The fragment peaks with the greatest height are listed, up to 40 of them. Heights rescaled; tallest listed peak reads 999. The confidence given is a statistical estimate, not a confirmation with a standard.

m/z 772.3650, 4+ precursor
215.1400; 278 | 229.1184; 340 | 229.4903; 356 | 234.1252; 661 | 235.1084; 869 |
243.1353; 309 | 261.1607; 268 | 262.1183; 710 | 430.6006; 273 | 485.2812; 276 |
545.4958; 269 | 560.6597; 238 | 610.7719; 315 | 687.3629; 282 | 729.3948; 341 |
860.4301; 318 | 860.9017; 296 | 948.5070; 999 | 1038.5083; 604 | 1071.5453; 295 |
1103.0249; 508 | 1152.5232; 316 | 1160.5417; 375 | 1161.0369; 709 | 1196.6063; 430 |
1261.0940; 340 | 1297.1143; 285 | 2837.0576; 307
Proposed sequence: SFNFASLDENIEEEIKNMDKDDQNLK 0.60
Fragment matches: b2 235.1084; y4-NH3²⁺ 243.1353; y4-NH3 485.2812; y10²⁺ 610.7719; y7 860.4301; y17²⁺ 1038.5083; y18²⁺ 1103.0249; y19²⁺ 1160.5417; y19²⁺ isotope 1161.0369

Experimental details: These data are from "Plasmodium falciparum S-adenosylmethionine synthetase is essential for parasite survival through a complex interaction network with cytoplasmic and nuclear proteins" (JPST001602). Experimental condition: organism: Plasmodium falciparum; strain: NF54; extract: streptavidin pull-down of biotinylated proteins; method: nanoLC-MS/MS Orbitrap Exploris 480 DDA positive mode. Proteins were digested with trypsin. Fragmentation by HCD.